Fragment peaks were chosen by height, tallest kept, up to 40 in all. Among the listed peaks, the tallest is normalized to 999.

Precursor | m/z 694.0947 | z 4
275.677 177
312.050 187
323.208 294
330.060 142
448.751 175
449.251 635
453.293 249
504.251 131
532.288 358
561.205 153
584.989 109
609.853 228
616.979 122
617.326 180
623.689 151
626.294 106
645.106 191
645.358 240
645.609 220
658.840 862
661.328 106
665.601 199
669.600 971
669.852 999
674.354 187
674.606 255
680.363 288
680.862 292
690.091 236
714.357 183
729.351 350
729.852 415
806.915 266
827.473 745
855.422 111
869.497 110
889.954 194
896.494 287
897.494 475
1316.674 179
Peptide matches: unidentified
Precursor neutral mass: 2772.350 Da

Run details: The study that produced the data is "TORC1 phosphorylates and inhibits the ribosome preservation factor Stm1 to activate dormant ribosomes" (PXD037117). The study covers Saccharomyces cerevisiae and Homo sapiens. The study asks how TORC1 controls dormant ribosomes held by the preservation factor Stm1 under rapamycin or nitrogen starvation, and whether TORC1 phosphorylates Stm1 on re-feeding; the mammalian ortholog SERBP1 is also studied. The sample: extract: phosphopeptides (Fe(III)-IMAC enrichment). Recorded on Orbitrap Fusion Lumos.